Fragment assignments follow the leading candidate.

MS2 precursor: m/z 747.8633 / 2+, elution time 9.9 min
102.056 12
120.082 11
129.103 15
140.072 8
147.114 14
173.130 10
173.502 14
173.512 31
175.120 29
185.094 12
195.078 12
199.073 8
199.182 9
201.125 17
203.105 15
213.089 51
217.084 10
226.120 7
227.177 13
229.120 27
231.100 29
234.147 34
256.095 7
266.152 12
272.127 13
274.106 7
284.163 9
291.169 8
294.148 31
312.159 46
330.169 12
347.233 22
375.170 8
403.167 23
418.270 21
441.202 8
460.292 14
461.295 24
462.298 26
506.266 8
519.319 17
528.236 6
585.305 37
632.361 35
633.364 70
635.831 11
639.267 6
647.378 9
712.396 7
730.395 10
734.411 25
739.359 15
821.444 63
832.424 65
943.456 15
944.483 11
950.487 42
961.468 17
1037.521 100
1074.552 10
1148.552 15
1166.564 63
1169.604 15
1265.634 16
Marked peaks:
  102.056 a1
  120.082 imm F
  129.103 y1-H2O
  147.114 y1
  256.095 b3-H2O
  274.106 b3
  291.169 y3
  403.167 b4-H2O
  832.424 y8
  943.456 y9-H2O
  961.468 y9
  1074.552 y10
Proposed sequence: EGSFLEPSKNDSGK
Estimated confidence: 0.90
Formula: C63H99N17O25
Precursor mass error: +8.2 ppm
Cleavages seen: 6 of 13
Protein's organism: Saccharomyces cerevisiae
Neutral mass: 1493.712 Da
Residues the ladder does not order: E1-S3, P7-D11, S12-G13

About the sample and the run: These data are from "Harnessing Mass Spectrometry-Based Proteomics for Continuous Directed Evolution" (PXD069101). Sample origin: Saccharomyces cerevisiae. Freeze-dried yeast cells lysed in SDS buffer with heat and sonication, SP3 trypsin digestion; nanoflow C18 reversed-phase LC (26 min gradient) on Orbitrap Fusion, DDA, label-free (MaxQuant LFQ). The sample: method: nano C18 LC, Orbitrap Fusion DDA, label-free. Protease used: trypsin. Frag. method: HCD.